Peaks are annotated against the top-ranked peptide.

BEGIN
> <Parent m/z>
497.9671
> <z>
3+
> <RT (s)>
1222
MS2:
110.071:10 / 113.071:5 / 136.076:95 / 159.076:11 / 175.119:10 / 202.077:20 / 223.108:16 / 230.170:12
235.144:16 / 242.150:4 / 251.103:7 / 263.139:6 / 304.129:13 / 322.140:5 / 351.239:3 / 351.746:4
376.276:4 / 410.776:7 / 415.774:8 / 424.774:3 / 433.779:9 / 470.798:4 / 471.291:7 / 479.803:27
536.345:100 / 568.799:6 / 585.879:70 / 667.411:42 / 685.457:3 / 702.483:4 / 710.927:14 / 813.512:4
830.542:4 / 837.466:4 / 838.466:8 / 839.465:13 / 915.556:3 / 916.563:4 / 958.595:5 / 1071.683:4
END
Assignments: 175.119 y1, 702.483 y4, 351.746 y4^2+, 830.542 y5, 415.774 y5^2+, 958.595 y6, 479.803 y6^2+, 1071.683 y7, 536.345 y7^2+, 585.879 y8^2+, 667.411 y9^2+, 710.927 y10^2+, 159.076 b2, 322.140 b3, 685.457 y4-17, 813.512 y5-17, 471.291 y6-17^2+, 304.129 b3-18, 223.108 int(SY-28), 235.144 int(YV-28), 242.150 int(LQ), 251.103 int(SY), 263.139 int(YV), 136.076 Y immonium, 230.170 whole tag
Proposed peptide: ASYVLQQGK[TMT6plex]IR (confidence 99%)
Modifications: a TMT 6/10/11-plex tag on K9
Formula: C64[13C]4H115N18[15N]O18
Calculated monoisotopic mass: 1490.8772 Da
Matched intensity: 83%
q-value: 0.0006
Residues whose order the peaks leave open: G8-I10

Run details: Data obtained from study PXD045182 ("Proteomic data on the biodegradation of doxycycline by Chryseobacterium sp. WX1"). Biological source: Chryseobacterium sp. P567. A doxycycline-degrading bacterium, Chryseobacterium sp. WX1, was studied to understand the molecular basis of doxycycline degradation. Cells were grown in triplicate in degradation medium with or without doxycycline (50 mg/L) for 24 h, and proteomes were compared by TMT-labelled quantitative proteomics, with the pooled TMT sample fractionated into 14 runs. Recorded for this sample: strain: WX1; material: cells; time: 24 h; medium: doxycycline degradation medium. enzyme=trypsin. For these measurements the instrument was Orbitrap Exploris 480 and fragmentation was done by HCD.